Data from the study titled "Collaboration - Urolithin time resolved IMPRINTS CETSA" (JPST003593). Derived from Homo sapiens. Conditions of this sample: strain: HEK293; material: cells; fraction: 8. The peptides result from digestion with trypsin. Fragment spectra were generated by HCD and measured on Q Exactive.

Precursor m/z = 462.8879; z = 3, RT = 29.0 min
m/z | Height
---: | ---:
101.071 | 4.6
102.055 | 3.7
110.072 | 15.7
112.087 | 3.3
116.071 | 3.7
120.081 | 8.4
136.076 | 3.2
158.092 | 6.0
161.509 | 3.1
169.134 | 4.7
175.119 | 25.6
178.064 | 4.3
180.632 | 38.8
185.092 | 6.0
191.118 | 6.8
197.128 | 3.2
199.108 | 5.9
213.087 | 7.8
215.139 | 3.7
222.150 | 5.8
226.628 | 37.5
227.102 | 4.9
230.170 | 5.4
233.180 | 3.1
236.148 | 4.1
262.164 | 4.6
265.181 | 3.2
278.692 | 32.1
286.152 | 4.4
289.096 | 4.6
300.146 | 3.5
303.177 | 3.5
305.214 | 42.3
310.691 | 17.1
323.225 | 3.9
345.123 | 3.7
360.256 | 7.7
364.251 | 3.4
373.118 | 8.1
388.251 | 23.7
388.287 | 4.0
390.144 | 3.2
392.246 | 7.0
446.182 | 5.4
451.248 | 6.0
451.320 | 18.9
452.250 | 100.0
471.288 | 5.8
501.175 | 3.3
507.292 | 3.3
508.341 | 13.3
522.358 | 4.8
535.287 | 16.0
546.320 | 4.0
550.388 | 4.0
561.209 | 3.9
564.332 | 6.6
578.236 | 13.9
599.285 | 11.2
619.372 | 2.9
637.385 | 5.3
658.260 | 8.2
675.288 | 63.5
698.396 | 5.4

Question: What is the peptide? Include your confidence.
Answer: [TMTpro]-M[Oxidation]M[Oxidation]IPDC[Carbamidomethyl]QR [99%]

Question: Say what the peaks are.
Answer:
175.12,y1
303.18,y2
578.24,y4
675.29,y5
452.25,b1
599.29,b2
158.09,y1-NH3
286.15,y2-NH3
446.18,y3-NH3
561.21,y4-NH3
658.26,y5-NH3
535.29,b2-CH4SO
373.12,internal PDC[Carbamidomethyl]
501.18,internal PDC[Carbamidomethyl]Q
101.07,imm(Q)
112.09,imm(R-NH3)
305.21,cleaved tag

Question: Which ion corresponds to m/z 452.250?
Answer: m/z 452.250 is b1: the first residue (M), charge 1+.

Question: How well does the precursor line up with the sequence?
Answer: The theoretical m/z is 462.8881, which gives an error of -0.5 ppm.

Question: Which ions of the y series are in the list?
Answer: y1, y2, y4 and y5.

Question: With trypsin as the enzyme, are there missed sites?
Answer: Missed sites: 0.